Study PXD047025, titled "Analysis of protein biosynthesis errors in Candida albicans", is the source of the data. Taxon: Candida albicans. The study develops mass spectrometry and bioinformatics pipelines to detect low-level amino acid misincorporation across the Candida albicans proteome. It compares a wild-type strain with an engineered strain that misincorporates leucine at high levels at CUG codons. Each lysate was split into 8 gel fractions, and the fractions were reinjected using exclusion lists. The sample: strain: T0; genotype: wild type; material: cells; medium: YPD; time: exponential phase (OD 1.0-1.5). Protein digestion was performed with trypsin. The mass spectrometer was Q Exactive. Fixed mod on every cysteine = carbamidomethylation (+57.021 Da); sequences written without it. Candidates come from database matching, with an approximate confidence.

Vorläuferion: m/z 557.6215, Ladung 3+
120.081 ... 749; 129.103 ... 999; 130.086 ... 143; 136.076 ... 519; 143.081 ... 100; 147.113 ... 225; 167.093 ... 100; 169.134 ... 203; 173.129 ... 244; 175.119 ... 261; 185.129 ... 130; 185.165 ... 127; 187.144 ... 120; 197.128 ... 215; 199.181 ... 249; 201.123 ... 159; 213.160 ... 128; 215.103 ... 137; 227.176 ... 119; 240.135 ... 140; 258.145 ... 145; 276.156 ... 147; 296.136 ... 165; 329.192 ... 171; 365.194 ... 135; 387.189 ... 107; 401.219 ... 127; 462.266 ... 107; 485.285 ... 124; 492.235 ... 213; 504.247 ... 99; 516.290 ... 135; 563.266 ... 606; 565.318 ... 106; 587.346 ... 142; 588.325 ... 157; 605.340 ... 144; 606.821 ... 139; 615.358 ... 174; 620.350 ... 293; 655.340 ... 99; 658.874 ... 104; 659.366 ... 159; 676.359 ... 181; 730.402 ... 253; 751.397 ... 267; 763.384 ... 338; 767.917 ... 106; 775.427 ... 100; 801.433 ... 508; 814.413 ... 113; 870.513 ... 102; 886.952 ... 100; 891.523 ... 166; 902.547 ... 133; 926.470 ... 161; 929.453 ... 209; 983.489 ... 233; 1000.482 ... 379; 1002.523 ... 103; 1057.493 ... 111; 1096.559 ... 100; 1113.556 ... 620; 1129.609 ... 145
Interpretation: VDFPVLADTNHSLSR - 0.99
Chemical formula: C73H115N21O24
Monoisotopic mass: 1669.8424 Da
Share of listed intensity explained: 24%
Bonds covered: 9 of 14
Species: Candida albicans
Stretches of unproven order: V1-D2, T9-H11, S12-S14
Assigned peaks:
- y1, 175.119
- y4, 462.266
- y7, 814.413
- y8, 929.453
- y9, 1000.482
- y10, 1113.556
- y11²⁺, 606.821
- y12²⁺, 655.340
- b2, 215.103
- y9-NH3²⁺, 492.235
- y10-NH3, 1096.559
- Imm-F, 120.081